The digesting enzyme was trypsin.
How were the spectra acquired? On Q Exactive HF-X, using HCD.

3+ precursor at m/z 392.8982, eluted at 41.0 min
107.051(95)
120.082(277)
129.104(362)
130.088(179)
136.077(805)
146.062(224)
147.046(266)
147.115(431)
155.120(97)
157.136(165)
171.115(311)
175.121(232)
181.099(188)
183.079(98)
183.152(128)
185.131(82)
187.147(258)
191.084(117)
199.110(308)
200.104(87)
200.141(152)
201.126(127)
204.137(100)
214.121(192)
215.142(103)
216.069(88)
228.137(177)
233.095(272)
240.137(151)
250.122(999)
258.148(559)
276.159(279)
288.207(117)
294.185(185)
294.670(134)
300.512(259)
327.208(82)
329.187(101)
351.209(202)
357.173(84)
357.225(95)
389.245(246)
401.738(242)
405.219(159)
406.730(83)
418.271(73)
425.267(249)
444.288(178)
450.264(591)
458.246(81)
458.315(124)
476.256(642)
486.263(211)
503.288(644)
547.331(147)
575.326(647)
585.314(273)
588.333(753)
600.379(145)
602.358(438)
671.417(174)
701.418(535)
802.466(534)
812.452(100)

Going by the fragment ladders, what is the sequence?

Precursor (3+) at m/z 392.8982: neutral mass 1175.673 Da.

With water plus a proton (19.018) as the starting point, the y ladder from the C-terminus reads:
y1 147.115: +128.097 = K
y2 276.159: +129.044 = E
y3 389.245: +113.086 = L/I
y4 503.288: +114.043 = N
y5 602.358: +99.070 = V
Step from the last y ion to MH+: 574.32 = a gap that this step does not resolve

b series, reading in from the N-terminus, initial value a proton (1.007):
b2 258.148: +257.141 = a mass that would fit E + K, or R + T
b3 405.219: +147.071 = F
b4 476.256: +71.037 = A
b5 575.326: +99.070 = V

Partial sequence: (257.141 Da)FAVVNLEK. L stands for leucine or isoleucine, which have the same mass.

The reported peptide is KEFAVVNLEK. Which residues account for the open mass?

257.141 = KE (calculated 257.138)
Calculated mass 1175.655 Da; observed 1175.673 Da.

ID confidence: confident, 99%
Ion assignments: 147.12 (y1); 276.16 (y2); 389.25 (y3); 503.29 (y4); 602.36 (y5); 258.15 (b2); 405.22 (b3); 476.26 (b4); 575.33 (b5); 129.10 (y1-H2O); 130.09 (y1-NH3); 486.26 (y4-NH3); 240.14 (b2-H2O); 458.25 (b4-H2O); 329.19 (b6-NH3++); 547.33 (a5); 327.21 (VNL internal); 120.08 (F immonium)
Another precursor seems to contribute: NYPTIYHLR, charge 3, m/z 392.88; its peaks: 175.12 (y1); 288.21 (y2); 425.27 (y3); 588.33 (y4); 701.42 (y5); 802.47 (y6)